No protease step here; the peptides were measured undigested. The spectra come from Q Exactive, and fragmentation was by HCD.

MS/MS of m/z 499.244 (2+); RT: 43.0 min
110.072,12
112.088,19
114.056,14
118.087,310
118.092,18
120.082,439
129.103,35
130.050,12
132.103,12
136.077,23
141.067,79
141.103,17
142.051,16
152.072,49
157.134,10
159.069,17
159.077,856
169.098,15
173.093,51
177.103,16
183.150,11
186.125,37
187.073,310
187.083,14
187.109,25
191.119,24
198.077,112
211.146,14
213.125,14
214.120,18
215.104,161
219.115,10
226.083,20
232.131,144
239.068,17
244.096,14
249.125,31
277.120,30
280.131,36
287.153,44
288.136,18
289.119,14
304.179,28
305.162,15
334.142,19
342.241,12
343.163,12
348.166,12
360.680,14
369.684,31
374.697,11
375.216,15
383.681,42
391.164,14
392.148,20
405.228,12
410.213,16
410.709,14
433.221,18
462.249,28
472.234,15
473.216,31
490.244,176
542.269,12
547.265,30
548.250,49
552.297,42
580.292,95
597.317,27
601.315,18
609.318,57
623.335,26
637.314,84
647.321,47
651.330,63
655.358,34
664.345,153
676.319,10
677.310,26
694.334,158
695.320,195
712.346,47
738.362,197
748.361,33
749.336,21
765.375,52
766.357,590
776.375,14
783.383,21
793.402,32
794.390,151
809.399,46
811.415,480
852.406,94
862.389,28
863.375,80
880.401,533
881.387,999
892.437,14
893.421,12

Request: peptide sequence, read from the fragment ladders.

Neutral mass 996.473 Da (precursor m/z 499.244, 2+).

The y series goes from the C-terminus, and its starting value is water plus a proton (19.018):
y1 118.087: +99.069 = V
y2 232.131: +114.044 = N
y? 664.345: +432.214 = an unresolved gap
y? 811.415: +147.070 = F
Delta mass, final y ion to intact peptide (MH+): 186.07 = perhaps W, or A + D, or E + G (order unknown)

b ladder, starting at 1.007 for a proton, read from the N-terminus:
b? 187.073: +186.066 = perhaps W, or A + D, or E + G (order unknown)
b? 334.142: +147.069 = F
b? 490.244: +156.102 = R
b? 637.314: +147.070 = F
b? 766.357: +129.043 = E
b? 880.401: +114.044 = N
Subtracting water and the last b ion from MH+: 99.07 = V

The steps fix [186.066]FRFENV, where a mass stands for residues that they leave open.

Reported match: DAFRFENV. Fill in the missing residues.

186.066: DA, 186.064 by calculation
Calculated mass 996.466 Da; observed 996.473 Da.

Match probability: 0.99
Assignments:
159.077 a2
766.357 b6
880.401 b7
811.415 y6
120.082 imm F
118.087 y1
187.073 b2
738.362 a6
490.244 b4
215.104 y2-NH3
664.345 y5
794.390 y6-NH3
232.131 y2
580.292 internal FRFE
852.406 a7
637.314 b5
863.375 b7-NH3
609.318 a5
647.321 y5-NH3
383.681 b6(2+)
793.402 y6-H2O
249.125 internal FE-CO
473.216 b4-NH3
547.265 internal RFEN
277.120 internal FE
462.249 a4
862.389 b7-H2O
304.179 internal FR
191.119 internal AF-CO
749.336 b6-NH3
226.083 internal EN-H2O
334.142 b3
112.088 imm R-NH3
214.120 y2-H2O
433.221 y7-NH3(2+)
375.216 internal AFR
472.234 b4-H2O
391.164 internal FEN
244.096 internal EN
343.163 y3-H2O
219.115 internal AF